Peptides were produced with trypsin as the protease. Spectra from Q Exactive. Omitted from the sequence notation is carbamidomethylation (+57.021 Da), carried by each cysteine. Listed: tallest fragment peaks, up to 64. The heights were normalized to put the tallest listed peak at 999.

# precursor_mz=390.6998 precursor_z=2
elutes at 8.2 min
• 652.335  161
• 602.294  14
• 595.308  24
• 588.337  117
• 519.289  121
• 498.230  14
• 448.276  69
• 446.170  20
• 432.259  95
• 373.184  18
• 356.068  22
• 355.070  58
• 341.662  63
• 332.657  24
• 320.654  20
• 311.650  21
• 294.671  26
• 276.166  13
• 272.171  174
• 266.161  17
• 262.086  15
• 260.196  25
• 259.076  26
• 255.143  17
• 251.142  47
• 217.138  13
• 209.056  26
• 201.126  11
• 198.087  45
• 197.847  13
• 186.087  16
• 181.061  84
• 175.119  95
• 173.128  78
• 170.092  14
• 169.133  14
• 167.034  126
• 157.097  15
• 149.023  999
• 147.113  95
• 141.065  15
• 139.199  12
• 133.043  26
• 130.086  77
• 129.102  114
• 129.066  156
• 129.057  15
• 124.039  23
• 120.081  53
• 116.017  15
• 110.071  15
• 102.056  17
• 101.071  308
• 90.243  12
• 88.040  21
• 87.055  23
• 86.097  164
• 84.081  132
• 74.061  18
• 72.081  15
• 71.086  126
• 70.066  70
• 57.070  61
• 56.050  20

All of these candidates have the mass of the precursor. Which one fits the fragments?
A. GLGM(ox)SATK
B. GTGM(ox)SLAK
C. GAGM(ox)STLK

Option C: GAGM(ox)STLK.

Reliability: 0.99
Peak annotations: 74.061 is immonium T, 84.081 is immonium K-NH3, 86.097 is immonium L/I, 101.071 is a2, 129.066 is b2, 129.102 is y1-H2O, 130.086 is y1-NH3, 147.113 is y1, 186.087 is b3, 260.196 is y2, 448.276 is y4, 588.337 is y6-CH4SO, 595.308 is y5, 652.335 is y6